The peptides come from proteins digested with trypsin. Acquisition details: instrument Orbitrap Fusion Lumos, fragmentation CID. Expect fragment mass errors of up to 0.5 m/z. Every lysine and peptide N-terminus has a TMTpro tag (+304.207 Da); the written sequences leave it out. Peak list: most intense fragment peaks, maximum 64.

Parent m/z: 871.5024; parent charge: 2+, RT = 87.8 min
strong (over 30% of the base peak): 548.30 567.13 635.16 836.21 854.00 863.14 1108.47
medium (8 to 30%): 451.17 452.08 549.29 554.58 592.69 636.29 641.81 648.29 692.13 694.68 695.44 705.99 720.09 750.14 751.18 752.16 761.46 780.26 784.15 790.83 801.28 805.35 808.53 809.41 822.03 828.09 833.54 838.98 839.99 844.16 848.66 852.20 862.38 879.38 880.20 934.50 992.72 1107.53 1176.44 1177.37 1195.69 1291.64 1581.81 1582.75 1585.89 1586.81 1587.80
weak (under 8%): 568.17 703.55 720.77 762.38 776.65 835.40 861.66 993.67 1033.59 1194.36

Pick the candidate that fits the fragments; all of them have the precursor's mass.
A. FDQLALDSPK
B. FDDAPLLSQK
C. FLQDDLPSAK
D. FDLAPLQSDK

A
b and y ions with a match: 15 for A, 4 for B, 7 for C and 7 for D.

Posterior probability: 0.99
Marked peaks:
y1 451.17
y2 548.30
b2 567.13
b2 isotope 568.17
y3 635.16
y3 isotope 636.29
b3 695.44
y4 750.14
a4 780.26
b4 808.53
b5 879.38
y6 934.50
b7 1107.53
b8-H2O 1176.44
b8-H2O isotope 1177.37
b8 1194.36
b9 1291.64